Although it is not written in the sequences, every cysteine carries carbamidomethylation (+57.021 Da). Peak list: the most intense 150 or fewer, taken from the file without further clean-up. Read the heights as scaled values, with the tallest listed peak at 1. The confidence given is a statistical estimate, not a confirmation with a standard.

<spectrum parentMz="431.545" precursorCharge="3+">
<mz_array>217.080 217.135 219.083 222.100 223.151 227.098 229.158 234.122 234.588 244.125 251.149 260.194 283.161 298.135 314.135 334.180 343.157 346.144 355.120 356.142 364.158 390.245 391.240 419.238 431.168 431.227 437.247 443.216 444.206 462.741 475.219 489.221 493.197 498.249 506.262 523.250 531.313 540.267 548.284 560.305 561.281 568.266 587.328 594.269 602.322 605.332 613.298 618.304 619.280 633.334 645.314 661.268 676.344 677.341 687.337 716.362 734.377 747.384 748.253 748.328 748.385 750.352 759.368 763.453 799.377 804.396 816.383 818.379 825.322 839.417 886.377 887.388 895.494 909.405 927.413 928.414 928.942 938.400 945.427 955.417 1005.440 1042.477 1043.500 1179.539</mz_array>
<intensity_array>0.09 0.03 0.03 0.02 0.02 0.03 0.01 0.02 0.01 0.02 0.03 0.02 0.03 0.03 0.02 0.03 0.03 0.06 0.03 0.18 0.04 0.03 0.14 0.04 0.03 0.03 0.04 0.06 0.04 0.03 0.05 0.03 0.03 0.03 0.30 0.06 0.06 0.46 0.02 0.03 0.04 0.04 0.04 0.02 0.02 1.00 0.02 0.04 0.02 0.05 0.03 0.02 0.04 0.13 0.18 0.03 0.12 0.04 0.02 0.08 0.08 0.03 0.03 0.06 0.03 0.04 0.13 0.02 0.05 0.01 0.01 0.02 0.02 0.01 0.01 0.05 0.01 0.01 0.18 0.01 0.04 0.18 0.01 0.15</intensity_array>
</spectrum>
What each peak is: 443.216 [y3 +HMR]; 540.267 [y4 +P]; 687.337 [y5 +F]; 816.383 [y6 +E]; 945.427 [y7 +E]; 1042.477 [y8 +P]; 1179.539 [y9 +H]; 251.149 [b2 +LH]; 523.250 [y4-NH3]; 927.413 [y7-H2O]; 928.414 [y7-NH3]; 223.151 [a2]; 356.142 [internal PEE]; 364.158 [internal HPE]
What it could be:
#1 LHPEEFPHMR: 0.99
PTMs: none | Formula: C58H85N17O15S | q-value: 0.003 | Protein match: Reticulocalbin-3 (RCN3, Q96D15) | Location: 192-201 | Taxon: Homo sapiens | Precursor neutral mass: 1291.613 Da | Cleavage: one end was not made by the enzyme | Residues whose order the peaks leave open: H8-R10

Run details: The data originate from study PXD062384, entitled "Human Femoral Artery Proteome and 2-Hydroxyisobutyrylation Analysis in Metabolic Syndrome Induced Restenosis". organism=Homo sapiens. Tissue ground in liquid nitrogen, lysed in Triton X-100 buffer with protease inhibitors, acetone precipitated, trypsin digested, reduced and alkylated, desalted on Strata X SPE; Khib peptide enrichment for the modification analysis; timsTOF Pro LC-MS/MS. Proteins were cut into peptides with trypsin. The data come from timsTOF Pro. The peak lists were processed by MaxQuant, which moves fragments of known charge to their 1+ m/z.